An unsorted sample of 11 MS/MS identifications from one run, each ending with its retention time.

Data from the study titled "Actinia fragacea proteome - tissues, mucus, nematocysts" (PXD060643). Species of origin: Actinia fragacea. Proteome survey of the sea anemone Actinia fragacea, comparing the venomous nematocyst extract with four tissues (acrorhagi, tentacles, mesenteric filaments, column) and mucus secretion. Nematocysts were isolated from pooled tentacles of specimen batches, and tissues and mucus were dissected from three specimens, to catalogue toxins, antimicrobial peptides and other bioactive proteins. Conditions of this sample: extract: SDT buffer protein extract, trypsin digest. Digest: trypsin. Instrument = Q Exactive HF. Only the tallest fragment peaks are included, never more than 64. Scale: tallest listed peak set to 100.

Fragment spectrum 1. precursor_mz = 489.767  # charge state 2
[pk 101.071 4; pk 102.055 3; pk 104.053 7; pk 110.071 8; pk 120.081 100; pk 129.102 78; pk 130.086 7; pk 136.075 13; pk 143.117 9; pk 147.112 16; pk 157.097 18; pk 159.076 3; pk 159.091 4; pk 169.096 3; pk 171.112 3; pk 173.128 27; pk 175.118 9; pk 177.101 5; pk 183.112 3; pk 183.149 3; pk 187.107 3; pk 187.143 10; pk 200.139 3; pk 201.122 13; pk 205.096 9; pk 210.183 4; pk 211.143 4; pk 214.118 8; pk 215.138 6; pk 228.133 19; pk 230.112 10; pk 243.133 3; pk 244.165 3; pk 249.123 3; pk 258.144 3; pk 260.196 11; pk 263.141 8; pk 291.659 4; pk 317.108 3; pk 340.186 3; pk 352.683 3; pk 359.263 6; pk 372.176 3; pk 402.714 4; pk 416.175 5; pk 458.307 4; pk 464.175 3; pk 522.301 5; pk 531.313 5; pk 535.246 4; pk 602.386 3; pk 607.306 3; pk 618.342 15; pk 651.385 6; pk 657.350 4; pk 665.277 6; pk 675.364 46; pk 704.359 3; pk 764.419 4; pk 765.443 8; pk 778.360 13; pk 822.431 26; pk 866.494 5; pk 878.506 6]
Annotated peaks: 147.112 y1 +K, 260.196 y2 +L, 359.263 y3 +V, 531.313 y5 +GD, 618.342 y6 +S, 675.364 y7 +G, 822.431 y8 +F, 157.097 b2 +GV, 130.086 y1-17, 657.350 y7-18, 402.714 y8-18^2, 129.102 a2, 177.101 int(FG-28), 205.096 int(FG), 317.108 int(GSGD), 120.081 immonium F
Match: GVFGSGDVLK
Estimated probability: 0.99
Elution time: 38.8 minutes

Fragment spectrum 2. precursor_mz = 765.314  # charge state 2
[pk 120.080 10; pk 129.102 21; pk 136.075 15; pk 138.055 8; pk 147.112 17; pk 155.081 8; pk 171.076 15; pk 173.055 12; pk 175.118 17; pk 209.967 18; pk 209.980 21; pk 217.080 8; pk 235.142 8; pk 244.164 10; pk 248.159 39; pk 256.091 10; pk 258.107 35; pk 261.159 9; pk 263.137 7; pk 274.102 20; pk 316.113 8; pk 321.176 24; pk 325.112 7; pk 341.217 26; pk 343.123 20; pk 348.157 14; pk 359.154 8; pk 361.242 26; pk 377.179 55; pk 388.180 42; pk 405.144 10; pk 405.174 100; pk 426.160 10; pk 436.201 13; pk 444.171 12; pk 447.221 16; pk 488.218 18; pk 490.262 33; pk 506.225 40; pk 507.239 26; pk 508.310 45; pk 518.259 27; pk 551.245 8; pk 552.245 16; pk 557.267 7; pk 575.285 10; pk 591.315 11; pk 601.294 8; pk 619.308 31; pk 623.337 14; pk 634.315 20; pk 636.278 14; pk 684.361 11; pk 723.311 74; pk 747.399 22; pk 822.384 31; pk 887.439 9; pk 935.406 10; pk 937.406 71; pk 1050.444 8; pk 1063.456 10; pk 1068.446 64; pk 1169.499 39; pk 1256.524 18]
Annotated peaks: 147.112 y1 +K, 321.176 y3 +SS, 436.201 y4 +D, 507.239 y5 +A, 636.278 y6 +E, 723.311 y7 +S, 822.384 y8 +V, 937.406 y9 +D, 1068.446 y10 +M, 1169.499 y11 +T, 1256.524 y12 +S, 173.055 b2 +GD, 274.102 b3 +T, 129.102 y1-18, 1050.444 y10-18, 256.091 b3-18, 343.123 b4-18, 444.171 b5-18, 316.113 int(EAD)
Match: GDTSTMDVSEADSSK
Estimated probability: 0.99
Elution time: 19.9 minutes

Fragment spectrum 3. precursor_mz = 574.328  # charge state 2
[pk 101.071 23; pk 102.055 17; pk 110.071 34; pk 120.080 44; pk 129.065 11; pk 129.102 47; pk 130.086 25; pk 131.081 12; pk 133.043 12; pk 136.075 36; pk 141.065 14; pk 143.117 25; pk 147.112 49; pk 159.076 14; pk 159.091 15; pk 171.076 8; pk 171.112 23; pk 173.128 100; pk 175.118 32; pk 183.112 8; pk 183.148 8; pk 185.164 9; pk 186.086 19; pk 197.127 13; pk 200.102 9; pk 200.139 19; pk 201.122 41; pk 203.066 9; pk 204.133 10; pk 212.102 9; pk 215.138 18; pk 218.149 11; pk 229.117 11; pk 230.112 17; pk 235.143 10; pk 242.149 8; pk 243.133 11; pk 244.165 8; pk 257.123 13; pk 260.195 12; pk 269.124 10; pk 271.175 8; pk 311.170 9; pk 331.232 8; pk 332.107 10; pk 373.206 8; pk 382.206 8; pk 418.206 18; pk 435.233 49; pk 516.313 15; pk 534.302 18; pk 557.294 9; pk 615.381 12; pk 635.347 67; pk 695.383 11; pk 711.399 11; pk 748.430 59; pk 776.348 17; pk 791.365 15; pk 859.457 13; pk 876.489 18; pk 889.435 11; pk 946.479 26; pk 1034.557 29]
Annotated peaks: 175.118 y1 +R, 435.233 y3 +PY, 534.302 y4 +V, 635.347 y5 +T, 748.430 y6 +L, 876.489 y7 +Q, 1034.557 y9 +GT, 171.112 b2 +IG, 418.206 y3-17, 859.457 y7-17, 382.206 b4-18, 143.117 a2, 244.165 a3, 101.071 immonium Q, 136.075 immonium Y
Match: IGTQLTVPYR
Estimated probability: 0.99
Elution time: 38.4 minutes

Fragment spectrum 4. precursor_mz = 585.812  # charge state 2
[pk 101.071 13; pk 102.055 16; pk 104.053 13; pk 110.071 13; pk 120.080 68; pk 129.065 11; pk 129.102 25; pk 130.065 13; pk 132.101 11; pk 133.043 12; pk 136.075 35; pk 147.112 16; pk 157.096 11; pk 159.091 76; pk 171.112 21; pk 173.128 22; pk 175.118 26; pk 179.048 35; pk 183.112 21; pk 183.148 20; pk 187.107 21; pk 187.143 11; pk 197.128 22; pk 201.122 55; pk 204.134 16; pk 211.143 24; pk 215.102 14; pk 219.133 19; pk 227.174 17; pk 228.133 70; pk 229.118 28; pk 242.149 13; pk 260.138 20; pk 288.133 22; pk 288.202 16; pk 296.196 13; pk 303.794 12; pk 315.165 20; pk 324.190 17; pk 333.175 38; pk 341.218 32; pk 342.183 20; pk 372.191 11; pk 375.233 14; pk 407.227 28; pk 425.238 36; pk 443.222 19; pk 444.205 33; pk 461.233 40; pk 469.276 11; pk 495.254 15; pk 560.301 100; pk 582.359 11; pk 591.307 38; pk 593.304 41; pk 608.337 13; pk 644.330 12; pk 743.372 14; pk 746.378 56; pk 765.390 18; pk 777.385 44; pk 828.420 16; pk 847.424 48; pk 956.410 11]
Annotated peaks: 147.112 y1 +K, 204.134 y2 +G, 333.175 y3 +E, 461.233 y4 +Q, 560.301 y5 +V, 746.378 y6 +W, 847.424 y7 +T, 324.190 b3 +(pyro)-QLV, 425.238 b4 +T, 129.102 y1-18, 187.107 y2-17, 315.165 y3-18, 443.222 y4-18, 444.205 y4-17, 407.227 b4-18, 593.304 b5-18, 197.128 a2, 296.196 a3, 101.071 immonium Q, 102.055 immonium E, 159.091 immonium W
Match: (pyro)-QLVTWVQEGK
Estimated probability: 0.99
Elution time: 64.4 minutes

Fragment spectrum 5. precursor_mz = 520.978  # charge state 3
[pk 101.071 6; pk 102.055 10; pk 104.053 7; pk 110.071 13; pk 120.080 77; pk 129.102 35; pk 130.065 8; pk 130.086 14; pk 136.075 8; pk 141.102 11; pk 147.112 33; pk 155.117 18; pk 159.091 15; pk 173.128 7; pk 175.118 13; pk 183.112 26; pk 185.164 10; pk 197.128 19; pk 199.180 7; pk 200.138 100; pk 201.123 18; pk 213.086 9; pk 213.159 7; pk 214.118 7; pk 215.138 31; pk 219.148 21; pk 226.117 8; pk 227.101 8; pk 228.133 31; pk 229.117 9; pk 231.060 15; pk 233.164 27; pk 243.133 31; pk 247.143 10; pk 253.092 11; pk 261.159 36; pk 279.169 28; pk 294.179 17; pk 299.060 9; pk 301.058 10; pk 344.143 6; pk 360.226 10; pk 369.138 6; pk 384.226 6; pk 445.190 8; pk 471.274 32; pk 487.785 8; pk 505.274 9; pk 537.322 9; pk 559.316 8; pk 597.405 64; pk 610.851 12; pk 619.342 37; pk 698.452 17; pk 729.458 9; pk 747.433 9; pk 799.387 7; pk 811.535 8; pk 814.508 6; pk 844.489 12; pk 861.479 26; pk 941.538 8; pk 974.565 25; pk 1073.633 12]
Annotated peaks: 147.112 y1 +K, 294.179 y2 +F, 197.128 y3^2 +V, 619.342 y5 +PE, 747.433 y6 +K, 861.479 y7 +N, 974.565 y8 +I, 487.785 y8^2, 1073.633 y9 +V, 537.322 y9^2, 610.851 y10^2 +F, 228.133 b2 +NI, 129.102 y1-18, 130.086 y1-17, 200.138 a2, 360.226 int(LFV), 102.055 immonium E, 120.080 immonium F
Match: NILFVINKPEVFK
Estimated probability: 0.99
Elution time: 56.7 minutes

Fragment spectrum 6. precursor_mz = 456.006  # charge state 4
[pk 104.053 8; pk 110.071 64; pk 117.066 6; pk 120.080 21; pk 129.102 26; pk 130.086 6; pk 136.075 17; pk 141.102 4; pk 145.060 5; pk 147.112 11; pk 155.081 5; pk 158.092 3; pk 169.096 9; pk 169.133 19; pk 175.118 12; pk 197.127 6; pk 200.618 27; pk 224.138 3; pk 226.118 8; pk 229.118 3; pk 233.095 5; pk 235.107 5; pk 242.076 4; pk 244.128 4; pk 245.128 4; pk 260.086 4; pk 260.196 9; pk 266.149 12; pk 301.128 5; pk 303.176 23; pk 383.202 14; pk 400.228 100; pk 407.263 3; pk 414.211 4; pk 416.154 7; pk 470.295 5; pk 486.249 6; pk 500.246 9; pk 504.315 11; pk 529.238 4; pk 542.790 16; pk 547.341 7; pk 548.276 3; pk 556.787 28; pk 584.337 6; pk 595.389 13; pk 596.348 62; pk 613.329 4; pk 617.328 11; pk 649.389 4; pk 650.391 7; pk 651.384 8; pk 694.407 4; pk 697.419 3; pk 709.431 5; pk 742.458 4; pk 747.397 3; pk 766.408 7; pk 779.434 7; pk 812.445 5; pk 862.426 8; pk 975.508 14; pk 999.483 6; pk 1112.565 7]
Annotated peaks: 175.118 y1 +R, 303.176 y3 +GA, 400.228 y4 +P, 200.618 y4^2, 596.348 y6 +PV, 709.431 y7 +I, 229.118 b2 +LD, 470.295 b4 +KL, 584.337 b5 +N, 697.419 b6 +I, 812.445 b7 +D, 975.508 b8 +Y, 1112.565 b9 +H, 556.787 b9^2, 613.329 b10^2 +I, 158.092 y1-17, 383.202 y4-17, 548.276 b9-17^2, 155.081 int(PG), 169.133 int(PV-28), 197.127 int(PV), 226.118 int(PGA), 244.128 int(DK), 301.128 int(YH), 407.263 int(IPVP), 414.211 int(YHI), 416.154 int(DYH), 529.238 int(IDYH), 110.071 immonium H, 136.075 immonium Y
Match: LDKLNIDYHIPVPGAR
Estimated probability: 0.99
Elution time: 48.2 minutes

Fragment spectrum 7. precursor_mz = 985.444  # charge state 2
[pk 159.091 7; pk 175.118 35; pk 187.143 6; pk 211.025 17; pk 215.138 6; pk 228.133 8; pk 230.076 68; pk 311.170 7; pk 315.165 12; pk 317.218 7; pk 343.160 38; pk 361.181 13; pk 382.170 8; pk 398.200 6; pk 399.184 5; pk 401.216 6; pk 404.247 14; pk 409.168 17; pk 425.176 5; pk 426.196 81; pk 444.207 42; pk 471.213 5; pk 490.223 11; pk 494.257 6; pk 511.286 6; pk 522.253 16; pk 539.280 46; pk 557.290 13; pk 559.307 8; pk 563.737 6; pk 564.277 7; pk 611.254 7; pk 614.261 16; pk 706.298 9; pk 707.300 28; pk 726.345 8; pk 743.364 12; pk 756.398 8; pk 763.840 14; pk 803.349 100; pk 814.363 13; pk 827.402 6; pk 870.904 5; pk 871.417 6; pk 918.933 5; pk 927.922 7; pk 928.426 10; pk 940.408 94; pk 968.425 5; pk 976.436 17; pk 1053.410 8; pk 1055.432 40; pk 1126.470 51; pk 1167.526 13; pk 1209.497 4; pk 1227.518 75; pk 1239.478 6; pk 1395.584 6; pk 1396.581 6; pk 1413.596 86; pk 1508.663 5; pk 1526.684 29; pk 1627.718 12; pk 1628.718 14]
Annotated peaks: 175.118 y1 +R, 361.181 y3 +AD, 490.223 y4 +E, 706.298 y6 +SE, 803.349 y7 +P, 940.408 y8 +H, 1055.432 y9 +D, 1126.470 y10 +A, 563.737 y10^2, 1227.518 y11 +T, 614.261 y11^2, 1413.596 y12 +W, 707.300 y12^2, 1526.684 y13 +L, 763.840 y13^2, 1627.718 y14 +T, 814.363 y14^2, 870.904 y15^2 +L, 927.922 y16^2 +N, 230.076 b2 +DN, 343.160 b3 +L, 444.207 b4 +T, 557.290 b5 +L, 743.364 b6 +W, 1167.526 b10, 1209.497 y11-18, 1395.584 y12-18, 1396.581 y12-17, 1508.663 y13-18, 918.933 y16-18^2, 426.196 b4-18, 539.280 b5-18, 726.345 b6-17, 315.165 a3, 976.436 precursor-18^2, 187.143 int(LT-28), 215.138 int(LT), 228.133 int(NL), 401.216 int(TLW), 425.176 int(TADH), 159.091 immonium W, 928.426 y16^2 13C, 1628.718 y14 13C
Match: DNLTLWTADHPSEEADR
Estimated probability: 0.99
Elution time: 42.9 minutes

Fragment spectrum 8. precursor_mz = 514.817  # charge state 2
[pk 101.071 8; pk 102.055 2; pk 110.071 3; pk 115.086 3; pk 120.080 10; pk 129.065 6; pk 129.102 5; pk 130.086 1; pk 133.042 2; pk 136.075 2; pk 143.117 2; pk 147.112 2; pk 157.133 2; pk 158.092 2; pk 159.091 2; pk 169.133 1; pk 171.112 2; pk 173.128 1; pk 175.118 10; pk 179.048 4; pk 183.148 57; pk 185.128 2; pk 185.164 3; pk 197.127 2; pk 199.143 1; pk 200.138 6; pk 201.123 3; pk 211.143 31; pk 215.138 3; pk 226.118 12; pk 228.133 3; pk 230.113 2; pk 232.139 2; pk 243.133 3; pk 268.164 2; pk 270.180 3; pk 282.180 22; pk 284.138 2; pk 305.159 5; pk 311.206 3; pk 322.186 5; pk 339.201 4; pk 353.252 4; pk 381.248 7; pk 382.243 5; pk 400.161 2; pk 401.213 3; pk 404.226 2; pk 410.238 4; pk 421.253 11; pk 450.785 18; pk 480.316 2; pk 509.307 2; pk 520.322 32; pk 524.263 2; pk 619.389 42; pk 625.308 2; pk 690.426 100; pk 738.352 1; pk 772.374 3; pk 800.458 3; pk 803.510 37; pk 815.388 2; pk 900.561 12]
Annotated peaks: 175.118 y1 +R, 322.186 y2 +F, 421.253 y3 +V, 520.322 y4 +V, 619.389 y5 +V, 690.426 y6 +A, 803.510 y7 +L, 900.561 y8 +P, 450.785 y8^2, 129.065 b2 +GA, 226.118 b3 +P, 339.201 b4 +L, 410.238 b5 +A, 509.307 b6 +V, 158.092 y1-17, 305.159 y2-17, 404.226 y3-17, 101.071 a2, 311.206 a4, 382.243 a5, 143.117 int(AV-28), 157.133 int(LA-28), 171.112 int(AV), 183.148 int(PL-28), 185.128 int(LA), 199.143 int(VV), 211.143 int(PL), 270.180 int(AVV), 282.180 int(APL), 381.248 int(PLAV), 480.316 int(PLAVV), 120.080 immonium F
Match: GAPLAVVVFR
Estimated probability: 0.99
Elution time: 53.1 minutes

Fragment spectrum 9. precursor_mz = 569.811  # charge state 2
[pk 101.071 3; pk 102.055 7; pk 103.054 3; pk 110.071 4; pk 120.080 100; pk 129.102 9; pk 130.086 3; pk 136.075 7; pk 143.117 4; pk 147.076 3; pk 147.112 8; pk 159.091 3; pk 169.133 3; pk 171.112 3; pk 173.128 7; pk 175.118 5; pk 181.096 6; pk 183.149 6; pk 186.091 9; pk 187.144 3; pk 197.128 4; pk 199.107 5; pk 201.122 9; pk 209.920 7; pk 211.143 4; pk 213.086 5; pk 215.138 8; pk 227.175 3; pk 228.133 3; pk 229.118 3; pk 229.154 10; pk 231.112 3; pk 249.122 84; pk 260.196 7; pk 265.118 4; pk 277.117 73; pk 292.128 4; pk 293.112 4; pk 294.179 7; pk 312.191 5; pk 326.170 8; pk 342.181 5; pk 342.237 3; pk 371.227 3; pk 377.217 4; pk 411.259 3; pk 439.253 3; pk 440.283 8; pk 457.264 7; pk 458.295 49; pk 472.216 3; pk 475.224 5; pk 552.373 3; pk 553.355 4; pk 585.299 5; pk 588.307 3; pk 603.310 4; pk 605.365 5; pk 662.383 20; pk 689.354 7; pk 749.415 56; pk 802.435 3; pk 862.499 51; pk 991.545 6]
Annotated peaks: 147.112 y1 +K, 260.196 y2 +I, 458.295 y4 +PT, 605.365 y5 +F, 662.383 y6 +G, 749.415 y7 +S, 862.499 y8 +I, 991.545 y9 +E, 277.117 b2 +FE, 129.102 y1-18, 130.086 y1-17, 440.283 y4-18, 294.179 y5-18^2, 249.122 a2, 171.112 int(PT-28), 173.128 int(IS-28), 181.096 int(PT-18), 187.144 int(TI-28), 197.128 int(TI-18), 199.107 int(PT), 201.122 int(IS), 215.138 int(TI), 292.128 int(SGF), 312.191 int(PTI), 102.055 immonium E, 120.080 immonium F
Match: FEISGFPTIK
Estimated probability: 0.99
Elution time: 58.3 minutes

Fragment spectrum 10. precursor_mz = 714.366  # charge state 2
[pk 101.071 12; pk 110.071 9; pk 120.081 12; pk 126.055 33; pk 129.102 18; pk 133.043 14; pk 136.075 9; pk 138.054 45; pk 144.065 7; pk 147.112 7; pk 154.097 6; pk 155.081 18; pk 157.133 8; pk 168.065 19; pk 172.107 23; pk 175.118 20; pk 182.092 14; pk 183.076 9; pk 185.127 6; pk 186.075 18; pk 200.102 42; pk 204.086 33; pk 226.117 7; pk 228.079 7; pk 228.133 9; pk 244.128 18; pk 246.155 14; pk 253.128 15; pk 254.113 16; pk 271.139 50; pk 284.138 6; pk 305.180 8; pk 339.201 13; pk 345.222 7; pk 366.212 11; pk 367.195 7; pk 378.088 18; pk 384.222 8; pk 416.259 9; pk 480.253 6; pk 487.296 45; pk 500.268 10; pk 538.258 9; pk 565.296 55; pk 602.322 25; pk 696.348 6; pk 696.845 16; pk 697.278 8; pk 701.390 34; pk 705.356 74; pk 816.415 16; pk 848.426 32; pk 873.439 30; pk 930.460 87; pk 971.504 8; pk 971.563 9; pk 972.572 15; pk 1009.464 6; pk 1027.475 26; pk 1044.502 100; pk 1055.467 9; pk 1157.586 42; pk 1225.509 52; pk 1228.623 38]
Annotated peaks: 175.118 y1 +R, 246.155 y2 +A, 345.222 y3 +V, 416.259 y4 +A, 487.296 y5 +A, 602.322 y6 +D, 701.390 y7 +V, 816.415 y8 +D, 873.439 y9 +G, 930.460 y10 +G, 1044.502 y11 +N, 1157.586 y12 +L, 1228.623 y13 +A, 200.102 b2 +QA, 271.139 b3 +A, 384.222 b4 +L, 1027.475 y11-17, 182.092 b2-18, 183.076 b2-17, 253.128 b3-18, 254.113 b3-17, 366.212 b4-18, 367.195 b4-17, 480.253 b5-18, 538.258 b6-17, 101.071 a1, 172.107 a2, 705.356 precursor-18^2, 157.133 int(AL-28), 185.127 int(AL), 228.133 int(LN)
Match: QAALNGGDVDAAVAR
Estimated probability: 0.99
Elution time: 30.2 minutes

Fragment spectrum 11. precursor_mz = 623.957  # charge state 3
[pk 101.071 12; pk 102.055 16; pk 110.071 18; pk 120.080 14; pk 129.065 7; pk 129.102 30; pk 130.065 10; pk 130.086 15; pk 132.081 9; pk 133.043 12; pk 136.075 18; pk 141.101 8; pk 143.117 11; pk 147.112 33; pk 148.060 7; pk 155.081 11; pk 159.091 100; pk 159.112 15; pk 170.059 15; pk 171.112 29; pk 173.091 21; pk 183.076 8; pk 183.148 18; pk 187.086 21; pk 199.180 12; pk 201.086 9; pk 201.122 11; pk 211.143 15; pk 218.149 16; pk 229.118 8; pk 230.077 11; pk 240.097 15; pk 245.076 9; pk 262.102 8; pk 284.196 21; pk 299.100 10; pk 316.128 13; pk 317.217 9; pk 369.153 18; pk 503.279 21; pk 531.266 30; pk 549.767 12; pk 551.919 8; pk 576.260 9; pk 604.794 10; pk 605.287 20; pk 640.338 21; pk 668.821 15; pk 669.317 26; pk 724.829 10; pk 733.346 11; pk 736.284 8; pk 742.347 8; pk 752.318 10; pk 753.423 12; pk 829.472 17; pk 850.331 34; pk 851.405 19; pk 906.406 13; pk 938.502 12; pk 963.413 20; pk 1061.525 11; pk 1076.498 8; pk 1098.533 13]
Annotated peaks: 147.112 y1 +K, 218.149 y2 +A, 317.217 y3 +V, 159.112 y3^2, 503.279 y5 +GE, 640.338 y6 +H, 753.423 y7 +L, 938.502 y9 +GQ, 1098.533 y10 +C(cam), 549.767 y10^2, 742.347 y13^2 +EQQ, 201.086 b2 +EA, 129.102 y1-18, 130.086 y1-17, 201.122 y2-17, 604.794 y11-18^2, 605.287 y11-17^2, 668.821 y12-18^2, 669.317 y12-17^2, 733.346 y13-18^2, 183.076 b2-18, 369.153 b3-18, 102.055 a1, 173.091 a2, 229.118 int(EV), 316.128 int(WE), 101.071 immonium Q, 110.071 immonium H, 133.043 immonium C(cam), 159.091 immonium W
Match: EAWEQQC(cam)GQLHGEVAK
Estimated probability: 0.99
Likely interfering peptide: VALINC(cam)GADEGK, 2+, precursor 623.81. Ions: 171.112 b2, 284.196 b3, 576.260 y6, 850.331 y8, 963.413 y9, 1076.498 y10
Elution time: 26.7 minutes